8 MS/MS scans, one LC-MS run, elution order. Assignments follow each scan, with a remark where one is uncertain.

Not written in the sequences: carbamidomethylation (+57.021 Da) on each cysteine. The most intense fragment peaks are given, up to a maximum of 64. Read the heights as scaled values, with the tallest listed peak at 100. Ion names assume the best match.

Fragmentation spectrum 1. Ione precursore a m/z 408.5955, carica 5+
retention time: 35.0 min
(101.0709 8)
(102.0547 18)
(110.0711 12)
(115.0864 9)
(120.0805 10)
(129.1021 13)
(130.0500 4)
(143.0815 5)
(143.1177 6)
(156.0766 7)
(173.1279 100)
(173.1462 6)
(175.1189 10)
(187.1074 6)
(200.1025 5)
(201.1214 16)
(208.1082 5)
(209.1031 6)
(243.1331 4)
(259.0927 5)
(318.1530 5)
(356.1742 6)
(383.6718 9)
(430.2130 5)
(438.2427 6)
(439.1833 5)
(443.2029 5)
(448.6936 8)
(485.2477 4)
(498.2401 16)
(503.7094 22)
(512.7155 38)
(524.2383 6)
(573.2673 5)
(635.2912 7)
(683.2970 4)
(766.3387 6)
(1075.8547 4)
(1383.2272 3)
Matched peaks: none
Suggested sequence: no confident match

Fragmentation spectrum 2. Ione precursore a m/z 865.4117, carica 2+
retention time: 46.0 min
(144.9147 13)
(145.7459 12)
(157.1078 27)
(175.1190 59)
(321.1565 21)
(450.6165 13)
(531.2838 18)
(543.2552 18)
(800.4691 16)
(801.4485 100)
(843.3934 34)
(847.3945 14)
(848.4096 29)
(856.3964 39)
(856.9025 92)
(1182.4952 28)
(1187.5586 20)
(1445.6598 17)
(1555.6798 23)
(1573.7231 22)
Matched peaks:
m/z 175.1190: y(1)
m/z 1187.5586: y(11)
m/z 1445.6598: y(13)
m/z 1573.7231: y(14)
m/z 543.2552: b(4)
m/z 1182.4952: b(11)
m/z 1555.6798: b(14)
m/z 157.1078: y(1)-H2O
m/z 321.1565: y(2)-NH3
m/z 531.2838: y(4)-NH3
m/z 856.3964: prec-H2O 2+
m/z 856.9025: prec-NH3 2+
Suggested sequence: RQEESGSYGSTPIYR (0.90)

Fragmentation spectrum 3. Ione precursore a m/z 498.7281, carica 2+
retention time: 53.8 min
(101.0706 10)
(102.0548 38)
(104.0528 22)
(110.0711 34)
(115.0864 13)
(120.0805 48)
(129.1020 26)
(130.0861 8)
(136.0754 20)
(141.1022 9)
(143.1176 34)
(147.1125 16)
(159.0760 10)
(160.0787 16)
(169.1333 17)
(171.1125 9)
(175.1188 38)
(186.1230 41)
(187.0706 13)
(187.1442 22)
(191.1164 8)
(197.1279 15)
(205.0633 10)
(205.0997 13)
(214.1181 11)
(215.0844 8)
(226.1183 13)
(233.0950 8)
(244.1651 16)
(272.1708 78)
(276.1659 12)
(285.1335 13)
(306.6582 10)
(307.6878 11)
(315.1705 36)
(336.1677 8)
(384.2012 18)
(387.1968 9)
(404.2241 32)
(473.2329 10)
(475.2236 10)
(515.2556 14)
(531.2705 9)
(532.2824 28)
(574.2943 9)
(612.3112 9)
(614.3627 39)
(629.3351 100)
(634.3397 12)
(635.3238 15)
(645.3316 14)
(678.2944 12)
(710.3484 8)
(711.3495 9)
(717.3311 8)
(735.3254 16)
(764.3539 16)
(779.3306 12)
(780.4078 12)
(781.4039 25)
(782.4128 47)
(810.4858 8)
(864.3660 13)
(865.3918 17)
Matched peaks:
m/z 175.1188: y(1)
m/z 272.1708: y(2)
m/z 387.1968: y(3)
m/z 764.3539: y(6)
m/z 233.0950: b(2)
m/z 215.0844: b(2)-H2O
m/z 205.0997: a(2)
m/z 102.0548: imm(E)
m/z 104.0528: imm(M)
m/z 120.0805: imm(F)
Suggested sequence: MTETFDPR (0.90)

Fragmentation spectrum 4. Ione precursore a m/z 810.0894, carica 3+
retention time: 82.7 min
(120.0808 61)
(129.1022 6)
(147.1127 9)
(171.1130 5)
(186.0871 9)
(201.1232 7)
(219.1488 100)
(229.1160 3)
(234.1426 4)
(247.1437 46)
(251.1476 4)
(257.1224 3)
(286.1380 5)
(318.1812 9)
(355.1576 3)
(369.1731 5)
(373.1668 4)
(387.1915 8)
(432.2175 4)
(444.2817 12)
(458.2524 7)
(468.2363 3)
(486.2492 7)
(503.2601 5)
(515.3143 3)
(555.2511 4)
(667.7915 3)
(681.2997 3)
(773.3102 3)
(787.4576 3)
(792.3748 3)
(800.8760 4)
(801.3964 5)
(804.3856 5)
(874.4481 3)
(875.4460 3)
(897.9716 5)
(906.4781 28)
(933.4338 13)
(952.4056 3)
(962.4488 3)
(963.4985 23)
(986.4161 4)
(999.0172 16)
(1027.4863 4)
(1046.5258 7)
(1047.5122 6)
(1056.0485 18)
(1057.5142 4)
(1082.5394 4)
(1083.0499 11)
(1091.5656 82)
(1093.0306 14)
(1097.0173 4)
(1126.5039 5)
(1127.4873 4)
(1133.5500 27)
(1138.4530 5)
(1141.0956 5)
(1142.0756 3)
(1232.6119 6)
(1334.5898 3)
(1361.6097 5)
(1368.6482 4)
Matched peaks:
m/z 147.1127: y(1)
m/z 906.4781: y(15) 2+
m/z 963.4985: y(16) 2+
m/z 999.0172: y(17) 2+
m/z 1056.0485: y(18) 2+
m/z 1091.5656: y(19) 2+
m/z 1141.0956: y(20) 2+
m/z 247.1437: b(2)
m/z 318.1812: b(3)
m/z 503.2601: b(5)
m/z 129.1022: y(1)-H2O
m/z 897.9716: y(15)-NH3 2+
m/z 1083.0499: y(19)-NH3 2+
m/z 219.1488: a(2)
m/z 186.0871: int(AN)
m/z 201.1232: int(EV-CO)
m/z 229.1160: int(EV)
m/z 257.1224: int(ANA)
m/z 120.0808: imm(F)
Suggested sequence: FVANANPEVVEAERDRLEELK (0.90)
Probable second peptide in the scan: IGDTVSIEECAPISK [z=2] - b(2) 171.1130, y(2) 234.1426, b(3) 286.1380, y(4) 444.2817, y(5) 515.3143, y(7) 804.3856, y(8) 933.4338, y(10) 1133.5500, y(11) 1232.6119

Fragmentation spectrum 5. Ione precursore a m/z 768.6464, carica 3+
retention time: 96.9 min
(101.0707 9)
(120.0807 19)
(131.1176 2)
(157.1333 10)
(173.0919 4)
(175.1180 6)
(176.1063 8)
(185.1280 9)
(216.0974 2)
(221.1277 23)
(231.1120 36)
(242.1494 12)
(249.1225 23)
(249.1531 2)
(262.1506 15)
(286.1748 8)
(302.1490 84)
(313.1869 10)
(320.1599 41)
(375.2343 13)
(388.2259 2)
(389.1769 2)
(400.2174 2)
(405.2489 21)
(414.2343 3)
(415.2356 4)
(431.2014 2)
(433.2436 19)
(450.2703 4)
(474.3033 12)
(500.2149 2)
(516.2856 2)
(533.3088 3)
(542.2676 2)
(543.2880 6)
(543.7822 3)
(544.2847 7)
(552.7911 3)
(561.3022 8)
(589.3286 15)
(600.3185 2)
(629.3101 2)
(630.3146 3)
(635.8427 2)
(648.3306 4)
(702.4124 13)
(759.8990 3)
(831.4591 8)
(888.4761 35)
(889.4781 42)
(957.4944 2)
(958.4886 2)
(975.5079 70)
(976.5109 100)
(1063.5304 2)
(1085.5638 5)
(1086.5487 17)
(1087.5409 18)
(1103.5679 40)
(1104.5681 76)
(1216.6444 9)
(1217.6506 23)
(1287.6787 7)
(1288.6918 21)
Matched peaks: none
Suggested sequence: no confident match
Part of the spectrum fits: FTALQSGEIDVLSR [z=2] - y(1) 175.1180, b(2) 249.1225, y(2) 262.1506, b(3) 320.1599, y(3) 375.2343, b(4) 433.2436, y(4) 474.3033, b(5) 561.3022, y(5) 589.3286, b(6) 648.3306, y(6) 702.4124, y(7) 831.4591, y(8) 888.4761, y(9) 975.5079, y(10) 1103.5679

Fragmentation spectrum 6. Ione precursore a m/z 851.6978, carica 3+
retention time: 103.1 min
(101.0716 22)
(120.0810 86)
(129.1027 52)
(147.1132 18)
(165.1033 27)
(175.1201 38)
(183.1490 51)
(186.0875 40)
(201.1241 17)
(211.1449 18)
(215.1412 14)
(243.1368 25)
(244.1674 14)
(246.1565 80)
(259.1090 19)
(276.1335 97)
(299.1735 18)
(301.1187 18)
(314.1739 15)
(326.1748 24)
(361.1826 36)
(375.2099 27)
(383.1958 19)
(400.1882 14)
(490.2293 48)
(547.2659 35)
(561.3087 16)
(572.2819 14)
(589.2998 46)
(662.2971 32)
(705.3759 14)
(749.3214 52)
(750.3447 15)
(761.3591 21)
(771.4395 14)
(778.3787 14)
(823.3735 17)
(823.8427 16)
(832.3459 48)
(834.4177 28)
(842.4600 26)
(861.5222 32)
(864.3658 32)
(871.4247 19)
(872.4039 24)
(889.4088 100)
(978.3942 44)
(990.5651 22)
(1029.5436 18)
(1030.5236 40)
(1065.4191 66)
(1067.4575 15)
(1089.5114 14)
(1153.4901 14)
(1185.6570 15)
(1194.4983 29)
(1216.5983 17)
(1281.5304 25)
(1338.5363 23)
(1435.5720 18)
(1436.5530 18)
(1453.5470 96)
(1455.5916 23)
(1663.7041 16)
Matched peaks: none
Suggested sequence: unassigned

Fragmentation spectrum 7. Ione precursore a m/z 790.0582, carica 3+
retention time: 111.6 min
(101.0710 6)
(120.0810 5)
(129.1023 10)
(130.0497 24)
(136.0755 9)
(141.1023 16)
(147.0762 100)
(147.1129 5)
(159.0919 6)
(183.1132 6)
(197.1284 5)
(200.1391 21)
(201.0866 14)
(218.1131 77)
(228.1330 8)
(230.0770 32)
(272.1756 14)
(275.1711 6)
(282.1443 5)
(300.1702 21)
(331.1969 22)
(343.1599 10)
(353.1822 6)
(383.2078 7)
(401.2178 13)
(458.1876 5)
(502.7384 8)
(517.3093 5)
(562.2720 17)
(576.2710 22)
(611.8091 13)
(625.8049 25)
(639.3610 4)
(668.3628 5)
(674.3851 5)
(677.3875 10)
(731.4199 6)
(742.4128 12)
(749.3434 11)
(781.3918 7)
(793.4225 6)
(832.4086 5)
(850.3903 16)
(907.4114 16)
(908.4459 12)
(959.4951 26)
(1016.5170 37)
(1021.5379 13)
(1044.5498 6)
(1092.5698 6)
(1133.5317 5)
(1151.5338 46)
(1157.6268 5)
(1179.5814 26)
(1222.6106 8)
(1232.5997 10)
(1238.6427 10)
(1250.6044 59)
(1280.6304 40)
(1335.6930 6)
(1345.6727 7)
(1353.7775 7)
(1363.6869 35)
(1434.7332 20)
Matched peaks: none
Suggested sequence: no reliable match
Part of the spectrum fits: DNIDKYTGPFVLAQ [z=2] - y(1) 147.0762, y(2) 218.1131, b(2) 230.0770, y(3) 331.1969, b(3) 343.1599, b(4) 458.1876, y(6) 674.3851, b(6) 749.3434, b(7) 850.3903, b(8) 907.4114, b(10) 1151.5338, y(11) 1238.6427, b(11) 1250.6044, b(12) 1363.6869, b(13) 1434.7332

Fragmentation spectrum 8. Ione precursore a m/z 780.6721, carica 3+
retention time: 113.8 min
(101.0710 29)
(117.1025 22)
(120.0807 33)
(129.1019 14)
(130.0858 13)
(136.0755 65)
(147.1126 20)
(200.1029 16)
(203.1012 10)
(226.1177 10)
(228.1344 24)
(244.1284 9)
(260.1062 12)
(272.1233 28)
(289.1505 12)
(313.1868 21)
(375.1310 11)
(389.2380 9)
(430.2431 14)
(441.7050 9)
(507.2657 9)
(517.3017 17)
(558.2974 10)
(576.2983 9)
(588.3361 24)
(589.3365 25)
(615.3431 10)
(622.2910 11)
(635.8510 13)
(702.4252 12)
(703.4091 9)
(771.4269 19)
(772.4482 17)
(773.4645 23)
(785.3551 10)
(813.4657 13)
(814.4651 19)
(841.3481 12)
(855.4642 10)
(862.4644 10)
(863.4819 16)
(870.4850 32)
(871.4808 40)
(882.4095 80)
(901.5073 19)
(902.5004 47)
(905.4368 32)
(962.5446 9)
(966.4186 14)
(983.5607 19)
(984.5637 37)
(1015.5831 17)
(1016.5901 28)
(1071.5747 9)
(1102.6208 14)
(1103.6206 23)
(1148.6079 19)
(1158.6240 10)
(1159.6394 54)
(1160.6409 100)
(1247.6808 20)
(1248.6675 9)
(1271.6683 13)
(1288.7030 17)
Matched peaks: none
Suggested sequence: no peptide assigned

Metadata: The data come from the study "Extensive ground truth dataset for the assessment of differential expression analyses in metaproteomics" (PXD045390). The peptides result from digestion with trypsin. Fragmentation: HCD; instrument: Orbitrap Exploris 480.